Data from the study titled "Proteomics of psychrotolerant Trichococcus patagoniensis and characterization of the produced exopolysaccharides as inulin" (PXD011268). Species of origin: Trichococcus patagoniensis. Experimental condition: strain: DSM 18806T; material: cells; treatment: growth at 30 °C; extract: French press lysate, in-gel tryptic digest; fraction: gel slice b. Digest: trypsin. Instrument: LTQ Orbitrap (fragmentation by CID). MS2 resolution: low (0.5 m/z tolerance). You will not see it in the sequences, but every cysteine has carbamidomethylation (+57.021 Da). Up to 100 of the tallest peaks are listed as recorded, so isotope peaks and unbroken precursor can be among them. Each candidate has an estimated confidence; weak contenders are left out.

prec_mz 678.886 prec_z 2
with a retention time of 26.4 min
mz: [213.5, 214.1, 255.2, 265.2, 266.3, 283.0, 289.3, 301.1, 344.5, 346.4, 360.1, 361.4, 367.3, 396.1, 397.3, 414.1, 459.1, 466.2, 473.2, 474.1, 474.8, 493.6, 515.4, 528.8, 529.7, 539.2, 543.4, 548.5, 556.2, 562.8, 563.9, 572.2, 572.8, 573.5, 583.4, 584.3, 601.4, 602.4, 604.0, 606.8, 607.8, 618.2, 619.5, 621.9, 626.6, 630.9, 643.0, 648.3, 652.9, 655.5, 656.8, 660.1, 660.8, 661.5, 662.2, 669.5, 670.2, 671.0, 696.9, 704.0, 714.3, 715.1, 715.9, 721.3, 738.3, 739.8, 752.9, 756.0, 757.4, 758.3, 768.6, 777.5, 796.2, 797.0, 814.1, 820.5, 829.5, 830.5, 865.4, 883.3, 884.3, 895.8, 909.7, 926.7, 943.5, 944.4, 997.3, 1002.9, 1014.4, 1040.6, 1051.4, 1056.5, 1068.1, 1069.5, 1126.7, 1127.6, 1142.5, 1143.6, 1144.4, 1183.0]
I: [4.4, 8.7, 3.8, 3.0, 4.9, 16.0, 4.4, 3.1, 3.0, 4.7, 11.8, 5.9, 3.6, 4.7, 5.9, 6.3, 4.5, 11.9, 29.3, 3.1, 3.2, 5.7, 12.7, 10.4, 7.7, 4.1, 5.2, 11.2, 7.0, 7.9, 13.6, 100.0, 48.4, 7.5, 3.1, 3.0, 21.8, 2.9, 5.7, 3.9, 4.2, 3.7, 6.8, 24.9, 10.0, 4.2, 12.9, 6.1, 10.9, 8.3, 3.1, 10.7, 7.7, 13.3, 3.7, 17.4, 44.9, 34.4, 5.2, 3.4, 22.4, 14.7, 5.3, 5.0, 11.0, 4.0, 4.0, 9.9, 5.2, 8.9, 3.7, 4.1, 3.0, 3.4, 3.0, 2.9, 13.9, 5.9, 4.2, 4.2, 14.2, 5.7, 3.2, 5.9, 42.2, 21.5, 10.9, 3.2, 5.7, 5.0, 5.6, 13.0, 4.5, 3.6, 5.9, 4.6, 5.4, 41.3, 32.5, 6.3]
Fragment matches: 360.1 y3, 473.2 y4, 601.4 y5, 714.3 y6, 829.5 y7, 943.5 y8, 1056.5 y9, 528.8 y9 2+, 1143.6 y10, 572.2 y10 2+, 621.9 y11 2+, 214.1 b2, 301.1 b3, 414.1 b4, 884.3 b8, 283.0 b3-H2O, 396.1 b4-H2O, 738.3 b7-H2O, 1051.4 b10-NH3, 670.2 p-H2O 2+, 474.1 y4 M+1, 602.4 y5 M+1, 830.5 y7 M+1, 944.4 y8 M+1, 1144.4 y10 M+1
Proposed sequence: NVSINDIKLANR
P(correct): 0.99
Calculated monoisotopic mass: 1355.7521 Da; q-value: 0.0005; From protein: Homoserine dehydrogenase (C8U37_10196, A0A2T5IR10); Protein positions: 232-243; Species: Trichococcus patagoniensis; Order not fixed by the main ion series: A10-R12